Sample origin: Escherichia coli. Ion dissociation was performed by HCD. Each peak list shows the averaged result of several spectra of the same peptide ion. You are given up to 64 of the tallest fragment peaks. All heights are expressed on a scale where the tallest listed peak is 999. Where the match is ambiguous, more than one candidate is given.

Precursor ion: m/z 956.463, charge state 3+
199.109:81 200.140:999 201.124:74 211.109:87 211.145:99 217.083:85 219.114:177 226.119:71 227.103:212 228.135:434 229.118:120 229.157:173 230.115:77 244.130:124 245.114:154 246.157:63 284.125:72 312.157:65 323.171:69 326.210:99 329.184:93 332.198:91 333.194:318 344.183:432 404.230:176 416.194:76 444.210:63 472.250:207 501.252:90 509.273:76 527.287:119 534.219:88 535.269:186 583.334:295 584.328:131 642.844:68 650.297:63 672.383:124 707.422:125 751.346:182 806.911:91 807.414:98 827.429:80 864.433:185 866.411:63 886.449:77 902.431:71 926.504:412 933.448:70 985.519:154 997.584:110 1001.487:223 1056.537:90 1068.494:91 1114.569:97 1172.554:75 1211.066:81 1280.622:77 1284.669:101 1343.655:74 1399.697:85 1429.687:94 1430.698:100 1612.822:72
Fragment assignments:
y2: 333.194
y3: 404.230
y4: 535.269
y5: 650.297
y6: 751.346
y7: 864.433
y8: 1001.487
y8++: 501.252
y9: 1114.569
y11: 1284.669
y11++: 642.844
y12: 1399.697
y15: 1612.822
y15++: 806.911
b2: 228.135
b3: 329.184
b4: 444.210
b2-NH3: 211.109
b3-NH3: 312.157
a2: 200.140
internal TD: 217.083
internal AF: 219.114
y15++ isotope: 807.414
Shortlist: {"NLTDYGAFVD[+45.9877]LGGVDGLLHITDMAWK": 0.99}
Calculated mass: 2866.3670 Da | Cleavages seen: 14 of 25 | Protein match: Small ribosomal subunit protein bS1 (rpsA, P0AG67) | Residues: 201-226